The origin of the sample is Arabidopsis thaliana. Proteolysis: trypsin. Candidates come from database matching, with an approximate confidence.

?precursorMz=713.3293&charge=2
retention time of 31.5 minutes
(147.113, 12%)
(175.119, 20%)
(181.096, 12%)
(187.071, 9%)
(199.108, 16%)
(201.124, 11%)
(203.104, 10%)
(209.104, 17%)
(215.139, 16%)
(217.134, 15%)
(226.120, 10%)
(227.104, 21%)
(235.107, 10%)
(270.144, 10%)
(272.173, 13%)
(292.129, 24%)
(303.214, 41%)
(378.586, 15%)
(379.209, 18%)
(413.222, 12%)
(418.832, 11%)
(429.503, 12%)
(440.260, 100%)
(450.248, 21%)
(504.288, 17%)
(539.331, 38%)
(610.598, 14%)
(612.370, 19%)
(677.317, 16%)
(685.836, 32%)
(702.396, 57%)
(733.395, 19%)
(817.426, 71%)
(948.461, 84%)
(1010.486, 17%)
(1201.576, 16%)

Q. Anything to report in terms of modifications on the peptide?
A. No modification to report.

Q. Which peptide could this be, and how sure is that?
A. GEYQMDYVPAPR
Confidence in the match: almost certain, 99%
Lower-ranked matches: none found

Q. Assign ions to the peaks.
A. 175.12 -> y1, 187.07 -> b2, 272.17 -> y2, 292.13 -> internal YQ, 440.26 -> y4, 539.33 -> y5, 702.40 -> y6, 817.43 -> y7, 948.46 -> y8

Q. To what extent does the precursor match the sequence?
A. We calculate m/z 713.3270, so the error is +3.2 ppm.

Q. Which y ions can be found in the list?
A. y1, y2, y4, y5, y6, y7 and y8.

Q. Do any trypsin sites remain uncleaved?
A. None were missed.